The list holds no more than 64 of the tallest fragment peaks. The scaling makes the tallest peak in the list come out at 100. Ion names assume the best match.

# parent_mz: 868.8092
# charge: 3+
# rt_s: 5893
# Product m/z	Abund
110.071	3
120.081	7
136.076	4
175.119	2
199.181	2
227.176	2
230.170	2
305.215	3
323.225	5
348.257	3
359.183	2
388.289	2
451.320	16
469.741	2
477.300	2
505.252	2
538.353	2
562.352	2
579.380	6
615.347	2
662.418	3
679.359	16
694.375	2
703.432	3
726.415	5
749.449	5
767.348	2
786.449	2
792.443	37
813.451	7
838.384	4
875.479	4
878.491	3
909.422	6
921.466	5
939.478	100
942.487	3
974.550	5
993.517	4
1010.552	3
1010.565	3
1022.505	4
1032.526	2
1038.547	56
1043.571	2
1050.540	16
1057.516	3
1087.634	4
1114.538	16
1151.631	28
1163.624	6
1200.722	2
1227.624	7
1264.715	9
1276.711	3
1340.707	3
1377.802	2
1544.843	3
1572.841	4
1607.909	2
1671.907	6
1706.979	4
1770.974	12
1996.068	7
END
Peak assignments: 451.32 = y1+ +K(+304.21); 579.38 = y2+ +Q; 726.42 = y3+ +M(+15.99); 813.45 = y4+ +S; 942.49 = y5+ +E; 1057.52 = y6+ +D; 1114.54 = y7+ +G; 1227.62 = y8+ +L; 1340.71 = y9+ +L; 477.30 = b2+ +(+304.21)-TA; 679.36 = b4+ +SD; 792.44 = b5+ +L; 939.48 = b6+ +M(+15.99); 1038.55 = b7+ +V; 1151.63 = b8+ +L; 1264.72 = b9+ +L; 1377.80 = b10+ +L; 562.35 = y2-NH3+; 662.42 = y3-CH4SO+; 749.45 = y4-CH4SO+; 878.49 = y5-CH4SO+; 993.52 = y6-CH4SO+; 1050.54 = y7-CH4SO+; 1163.62 = y8-CH4SO+; 1276.71 = y9-CH4SO+; 875.48 = b6-CH4SO+; 921.47 = b6-H2O+; 974.55 = b7-CH4SO+; 1087.63 = b8-CH4SO+; 1200.72 = b9-CH4SO+; 1010.55 = a7+; 199.18 = int(LL-CO); 227.18 = int(LL); 305.22 = cleaved tag
Peptide call: (+304.21)-TASDLM(+15.99)VLLLLGDESM(+15.99)QK(+304.21) - very strong
PTMs: a TMTpro tag on the N-terminus, oxidation on M6, oxidation on M16 and a TMTpro tag on K18
Formula: C100[13C]14H196N22[15N]4O37S2
Calculated mass: 2603.4047 Da
Error: +0.4 ppm
Matched intensity: 79%
Bond coverage: 15 of 17
From protein: Rap1 GTPase-GDP dissociation stimulator 1 (Rap1gds1, A0A0G2K1D2)
Taxon: Rattus norvegicus
Neutral mass: 2603.406 Da
Stretches of unproven order: T1-A2, S3-D4

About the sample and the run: The sample under study is from Rattus norvegicus. Sample conditions: material: hippocampus; time: aged (70 weeks old at start); tmt mix: ethanol gavage and water gavage rats; fraction: 12. The protease here was trypsin. The mass spectrometer used for acquisition was Q Exactive HF.